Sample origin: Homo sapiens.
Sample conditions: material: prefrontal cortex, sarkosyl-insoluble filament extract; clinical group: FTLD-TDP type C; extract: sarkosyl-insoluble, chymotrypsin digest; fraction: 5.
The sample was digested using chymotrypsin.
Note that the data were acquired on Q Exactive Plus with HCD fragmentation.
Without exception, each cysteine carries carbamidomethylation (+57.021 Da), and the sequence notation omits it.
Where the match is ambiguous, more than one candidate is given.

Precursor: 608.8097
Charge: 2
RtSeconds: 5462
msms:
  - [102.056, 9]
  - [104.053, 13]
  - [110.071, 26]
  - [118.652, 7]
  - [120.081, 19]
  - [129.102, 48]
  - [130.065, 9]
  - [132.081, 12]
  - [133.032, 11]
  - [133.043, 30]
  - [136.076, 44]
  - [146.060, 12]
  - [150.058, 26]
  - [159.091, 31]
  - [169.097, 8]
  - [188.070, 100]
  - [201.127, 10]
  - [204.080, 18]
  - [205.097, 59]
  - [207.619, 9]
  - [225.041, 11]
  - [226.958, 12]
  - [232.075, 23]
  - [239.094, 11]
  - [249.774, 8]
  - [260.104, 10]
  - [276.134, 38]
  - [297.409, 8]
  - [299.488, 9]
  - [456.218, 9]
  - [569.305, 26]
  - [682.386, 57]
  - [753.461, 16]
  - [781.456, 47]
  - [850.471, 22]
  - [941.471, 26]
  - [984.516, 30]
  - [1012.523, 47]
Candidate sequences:
1. RPSDLIVCAW - 0.99
Modified residues: only the fixed ones
Molecular formula: C54H85N15O15S
Precursor error: -1.8 ppm
Share of listed intensity explained: 39%
Bonds covered: 6 of 9
From protein: Phytanoyl-CoA dioxygenase, peroxisomal (PHYH, O14832)
Position in protein: 184-193
Organism: Homo sapiens
Observed mass: 1215.605 Da
Order not fixed by the main ion series: R1-D4
Explained peaks:
  205.097 y1
  682.386 b6
  1012.523 b9
  781.456 b7
  276.134 y2
  159.091 imm. W
  133.043 imm. C(cam)
  569.305 b5
  753.461 a7
  456.218 b4